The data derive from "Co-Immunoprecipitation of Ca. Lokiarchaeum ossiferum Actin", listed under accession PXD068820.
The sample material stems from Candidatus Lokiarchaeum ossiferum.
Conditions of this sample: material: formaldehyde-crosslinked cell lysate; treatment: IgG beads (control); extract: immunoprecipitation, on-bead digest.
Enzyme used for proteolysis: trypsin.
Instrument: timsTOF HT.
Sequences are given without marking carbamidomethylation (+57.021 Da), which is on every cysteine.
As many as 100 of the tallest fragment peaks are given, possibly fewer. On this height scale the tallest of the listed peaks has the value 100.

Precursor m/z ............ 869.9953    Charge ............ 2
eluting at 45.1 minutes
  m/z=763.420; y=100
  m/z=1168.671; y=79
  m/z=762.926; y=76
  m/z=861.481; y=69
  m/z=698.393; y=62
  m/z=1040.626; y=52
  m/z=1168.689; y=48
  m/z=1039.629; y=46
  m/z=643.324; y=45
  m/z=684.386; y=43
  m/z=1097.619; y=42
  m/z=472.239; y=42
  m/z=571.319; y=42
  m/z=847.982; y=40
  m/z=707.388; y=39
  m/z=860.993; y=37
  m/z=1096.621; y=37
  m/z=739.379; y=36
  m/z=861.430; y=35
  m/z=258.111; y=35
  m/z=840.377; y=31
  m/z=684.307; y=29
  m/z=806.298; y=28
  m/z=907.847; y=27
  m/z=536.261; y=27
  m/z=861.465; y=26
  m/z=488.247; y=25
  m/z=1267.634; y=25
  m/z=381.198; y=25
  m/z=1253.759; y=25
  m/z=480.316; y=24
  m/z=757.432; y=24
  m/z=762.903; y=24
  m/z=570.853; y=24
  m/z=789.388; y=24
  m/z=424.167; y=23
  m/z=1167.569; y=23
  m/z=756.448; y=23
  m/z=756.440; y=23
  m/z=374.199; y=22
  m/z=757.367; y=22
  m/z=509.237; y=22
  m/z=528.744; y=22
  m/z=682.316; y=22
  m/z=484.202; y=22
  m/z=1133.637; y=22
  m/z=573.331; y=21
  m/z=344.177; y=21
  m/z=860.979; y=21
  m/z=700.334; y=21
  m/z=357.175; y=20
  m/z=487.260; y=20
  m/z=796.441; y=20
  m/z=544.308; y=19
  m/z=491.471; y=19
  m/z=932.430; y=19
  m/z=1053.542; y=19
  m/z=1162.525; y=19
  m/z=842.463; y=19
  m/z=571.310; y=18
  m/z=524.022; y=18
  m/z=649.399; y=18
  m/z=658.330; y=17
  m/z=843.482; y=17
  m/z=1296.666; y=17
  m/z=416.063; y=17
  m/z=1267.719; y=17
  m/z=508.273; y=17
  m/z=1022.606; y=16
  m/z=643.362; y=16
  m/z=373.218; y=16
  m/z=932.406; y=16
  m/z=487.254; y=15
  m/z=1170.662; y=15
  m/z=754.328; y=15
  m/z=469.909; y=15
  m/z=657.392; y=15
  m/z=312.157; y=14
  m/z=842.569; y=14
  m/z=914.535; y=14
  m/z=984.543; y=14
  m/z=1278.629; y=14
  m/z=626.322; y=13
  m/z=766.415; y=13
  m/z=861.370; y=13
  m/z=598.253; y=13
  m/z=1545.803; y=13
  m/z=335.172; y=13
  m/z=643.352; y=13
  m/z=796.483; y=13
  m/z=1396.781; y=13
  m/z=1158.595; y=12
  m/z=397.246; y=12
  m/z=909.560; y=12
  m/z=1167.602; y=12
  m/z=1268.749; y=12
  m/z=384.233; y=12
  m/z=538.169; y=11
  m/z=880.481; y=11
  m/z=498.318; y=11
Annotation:
487.254 → y4
643.352 → y5
756.440 → y6
1039.629 → y9
1168.671 → y10
1267.719 → y11
698.393 → y12 2+
762.926 → y13 2+
344.177 → b3
472.239 → b4
571.310 → b5
757.367 → b7
1096.621 → b10
626.322 → y5-NH3
1022.606 → y9-NH3
860.979 → p-H2O 2+
861.481 → p-NH3 2+
357.175 → int. EQV
384.233 → int. IRN
1040.626 → y9 13C
1097.619 → b10 13C
Top candidate: TIEQVEGILIRNPEK
Estimated probability: 0.99
Runners-up: -
Modifications: none; Elemental formula: C76H131N21O25; Calculated mass: 1737.9625 Da; Error: +7.8 ppm; Intensity explained: 29%; Bonds covered: 9 of 14; Protein: CR-type domain-containing protein (NEF87_000991, A0ABY6HMQ9); Protein positions: 263-277; Taxon: Candidatus Lokiarchaeum; Observed mass: 1737.976 Da; Residues the ladder does not order: T1-I2, N12-K15